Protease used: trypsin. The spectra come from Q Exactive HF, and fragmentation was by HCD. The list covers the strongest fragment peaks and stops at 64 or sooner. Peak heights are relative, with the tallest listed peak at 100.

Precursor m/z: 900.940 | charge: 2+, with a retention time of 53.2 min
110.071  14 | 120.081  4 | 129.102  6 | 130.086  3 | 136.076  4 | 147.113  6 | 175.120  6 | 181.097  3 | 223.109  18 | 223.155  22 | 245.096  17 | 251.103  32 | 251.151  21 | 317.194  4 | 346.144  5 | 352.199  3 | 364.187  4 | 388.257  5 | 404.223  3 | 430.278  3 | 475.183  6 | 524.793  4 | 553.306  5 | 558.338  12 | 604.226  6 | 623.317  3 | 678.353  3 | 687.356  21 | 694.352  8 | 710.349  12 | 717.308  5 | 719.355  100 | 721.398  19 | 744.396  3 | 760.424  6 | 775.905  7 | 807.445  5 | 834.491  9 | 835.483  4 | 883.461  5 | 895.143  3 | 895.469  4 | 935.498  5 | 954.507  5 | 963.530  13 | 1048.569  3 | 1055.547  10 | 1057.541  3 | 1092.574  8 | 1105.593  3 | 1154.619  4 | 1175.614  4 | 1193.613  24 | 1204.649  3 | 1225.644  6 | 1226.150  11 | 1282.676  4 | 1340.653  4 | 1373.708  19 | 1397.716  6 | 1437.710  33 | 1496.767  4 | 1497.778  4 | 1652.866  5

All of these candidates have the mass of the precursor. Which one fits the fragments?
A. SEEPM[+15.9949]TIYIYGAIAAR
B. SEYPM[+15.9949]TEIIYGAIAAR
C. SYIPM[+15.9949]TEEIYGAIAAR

Result: C, SYIPM[+15.9949]TEEIYGAIAAR. Matched b and y ions by option: 6 for A, 6 for B and 15 for C.

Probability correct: 0.90
Ion assignments:
175.120  y1
317.194  y3
430.278  y4
558.338  y6
721.398  y7
834.491  y8
963.530  y9
1092.574  y10
1193.613  y11
1340.653  y12
1437.710  y13
719.355  y13^2+
775.905  y14^2+
251.103  b2
364.187  b3
1175.614  y11-18
1373.708  y13-64
687.356  y13-64^2+
710.349  y13-18^2+
223.109  a2
245.096  int(PM[+15.9949])
346.144  int(PM[+15.9949]T)
475.183  int(PM[+15.9949]TE)
604.226  int(PM[+15.9949]TEE)
136.076  immonium Y
Probable co-eluting peptide: HITAAEALQLGVVDQVTGHGTVDAAVK, charge 3, m/z 900.82; its peaks: y1 147.113, b2 251.151, b3 352.199, y4 388.257, b6 623.317, b7 694.352, y8 760.424, b9 935.498, y10 954.507, y11 1055.547, y12 1154.619, y13 1282.676, y15 1496.767, y17 1652.866